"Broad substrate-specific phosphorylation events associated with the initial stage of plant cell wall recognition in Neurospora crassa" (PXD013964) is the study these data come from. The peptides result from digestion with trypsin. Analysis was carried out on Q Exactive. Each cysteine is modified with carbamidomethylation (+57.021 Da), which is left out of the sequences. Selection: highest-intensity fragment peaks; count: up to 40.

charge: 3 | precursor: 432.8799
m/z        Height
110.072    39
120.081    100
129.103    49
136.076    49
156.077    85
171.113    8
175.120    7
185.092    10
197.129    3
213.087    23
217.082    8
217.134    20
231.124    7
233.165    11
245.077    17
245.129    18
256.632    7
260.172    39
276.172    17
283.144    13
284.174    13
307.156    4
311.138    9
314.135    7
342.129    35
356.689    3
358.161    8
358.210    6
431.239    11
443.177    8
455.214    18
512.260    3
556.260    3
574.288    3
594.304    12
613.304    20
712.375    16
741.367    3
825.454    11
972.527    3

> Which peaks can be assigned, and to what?
156.077  y1
284.174  y2
431.239  y3
594.304  y4
741.367  y5
314.135  b3
443.177  b4
556.260  b5
171.113  a2
185.092  int. PD-CO
213.087  int. PD
217.082  int. DE-CO
245.077  int. DE
276.172  int. FK
283.144  int. FY-CO
311.138  int. FY
342.129  int. PDE
358.161  int. DEL
455.214  int. PDEL
110.072  imm(H)
120.081  imm(F)
136.076  imm(Y)

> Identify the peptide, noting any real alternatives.
TPDELFYFKH
Assignment confidence: very high, 99%